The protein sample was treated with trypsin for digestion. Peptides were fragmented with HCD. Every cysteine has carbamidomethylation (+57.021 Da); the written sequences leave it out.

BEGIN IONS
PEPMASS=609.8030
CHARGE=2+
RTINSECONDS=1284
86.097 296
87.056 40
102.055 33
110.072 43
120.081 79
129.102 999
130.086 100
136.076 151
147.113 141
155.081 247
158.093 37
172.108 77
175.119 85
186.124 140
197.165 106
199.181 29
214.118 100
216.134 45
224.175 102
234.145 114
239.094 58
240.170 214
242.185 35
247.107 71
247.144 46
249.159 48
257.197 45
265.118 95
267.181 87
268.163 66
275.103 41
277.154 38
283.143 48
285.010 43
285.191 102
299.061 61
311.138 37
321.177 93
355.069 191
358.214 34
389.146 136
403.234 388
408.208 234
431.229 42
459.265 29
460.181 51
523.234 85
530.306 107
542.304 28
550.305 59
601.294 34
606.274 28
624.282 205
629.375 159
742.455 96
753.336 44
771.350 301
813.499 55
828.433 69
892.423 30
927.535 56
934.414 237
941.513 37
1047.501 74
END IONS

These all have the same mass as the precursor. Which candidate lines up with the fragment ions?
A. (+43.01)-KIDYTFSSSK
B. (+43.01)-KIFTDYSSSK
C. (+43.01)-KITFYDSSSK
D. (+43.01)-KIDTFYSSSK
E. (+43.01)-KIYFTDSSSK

E

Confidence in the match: 0.99
Matched peaks:
129.102 → y1-H2O
771.350 → y7
86.097 → L/I immonium
934.414 → y8
408.208 → y4
624.282 → y6
136.076 → Y immonium
147.113 → y1
234.145 → y2
285.191 → b2
130.086 → y1-NH3
321.177 → y3
267.181 → b2-H2O
523.234 → y5
120.081 → F immonium
172.108 → b1
1047.501 → y9
268.163 → b2-NH3
216.134 → y2-H2O
257.197 → a2
753.336 → y7-H2O
431.229 → b3-NH3
601.294 → precursor-NH3(2+)
606.274 → y6-H2O